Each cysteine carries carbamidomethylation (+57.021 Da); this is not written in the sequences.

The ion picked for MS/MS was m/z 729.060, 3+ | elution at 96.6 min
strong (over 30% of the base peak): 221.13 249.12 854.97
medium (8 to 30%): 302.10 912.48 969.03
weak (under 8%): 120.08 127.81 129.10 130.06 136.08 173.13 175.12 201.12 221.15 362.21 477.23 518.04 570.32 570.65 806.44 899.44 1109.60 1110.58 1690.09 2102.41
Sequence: TFIDPAQLDLEDRVVAINR - 0.90
Modifications: none; Molecular formula: C96H157N27O31; Calculated mass: 2184.1539 Da; Intensity explained: 81%; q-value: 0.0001; Precursor neutral mass: 2184.158 Da; Order not fixed by the main ion series: T1-F2, A6-N18
Annotation: 120.08 [immonium F], 175.12 [y1], 221.13 [a2], 249.12 [b2], 362.21 [b3], 477.23 [b4], 806.44 [y14 2+], 854.97 [y15 2+], 912.48 [y16 2+], 969.03 [y17 2+]

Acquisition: Recorded for this sample: organism: Liquorilactobacillus hordei; strain: TMW 1.1822; material: whole culture cells; treatment: none (single culture); time: 10 hour; medium: water kefir medium. Digested with trypsin. The measurements used Q Exactive HF as the mass spectrometer and HCD for fragmentation.